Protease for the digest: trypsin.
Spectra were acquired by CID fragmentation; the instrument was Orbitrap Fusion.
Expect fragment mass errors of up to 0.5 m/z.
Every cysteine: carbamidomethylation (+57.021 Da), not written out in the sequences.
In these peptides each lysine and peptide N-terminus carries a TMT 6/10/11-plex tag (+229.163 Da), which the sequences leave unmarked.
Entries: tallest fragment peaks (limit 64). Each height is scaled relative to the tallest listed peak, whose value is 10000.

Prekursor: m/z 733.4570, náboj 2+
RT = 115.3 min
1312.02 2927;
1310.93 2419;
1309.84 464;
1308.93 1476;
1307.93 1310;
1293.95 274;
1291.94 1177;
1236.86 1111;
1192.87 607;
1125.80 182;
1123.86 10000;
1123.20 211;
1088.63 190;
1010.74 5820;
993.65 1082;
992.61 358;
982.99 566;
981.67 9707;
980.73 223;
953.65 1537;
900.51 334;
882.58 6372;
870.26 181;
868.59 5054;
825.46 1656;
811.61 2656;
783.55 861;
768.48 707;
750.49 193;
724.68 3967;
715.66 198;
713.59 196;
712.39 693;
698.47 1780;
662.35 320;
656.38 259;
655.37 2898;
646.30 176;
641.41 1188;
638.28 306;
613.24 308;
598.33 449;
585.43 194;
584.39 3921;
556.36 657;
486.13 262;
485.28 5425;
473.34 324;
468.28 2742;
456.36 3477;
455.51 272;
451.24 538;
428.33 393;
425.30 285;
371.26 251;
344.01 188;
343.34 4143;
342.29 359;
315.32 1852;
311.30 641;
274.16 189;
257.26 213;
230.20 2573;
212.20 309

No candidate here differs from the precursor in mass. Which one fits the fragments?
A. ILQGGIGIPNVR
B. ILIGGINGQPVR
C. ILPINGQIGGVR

Answer: A
Number of matched b and y ions: 19 for A, 10 for B and 9 for C.

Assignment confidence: 0.99
Identified fragments: y2-NH3 257.26; y2 274.16; a1 315.32; b1 343.34; y3-NH3 371.26; a2 428.33; b2 456.36; y4-NH3 468.28; y4 485.28; y4 iso1 486.13; a3 556.36; b3 584.39; b3 iso1 585.43; y5 598.33; b4 641.41; y6 655.37; y6 iso1 656.38; b5 698.47; p-H2O(2+) 724.68; y7-H2O 750.49; y7 768.48; a6 783.55; b6 811.61; y8 825.46; b7 868.59; y9 882.58; a8 953.65; b8 981.67; y10-H2O 992.61; y10-NH3 993.65; y10 1010.74; y11 1123.86; b10 1192.87; b11 1291.94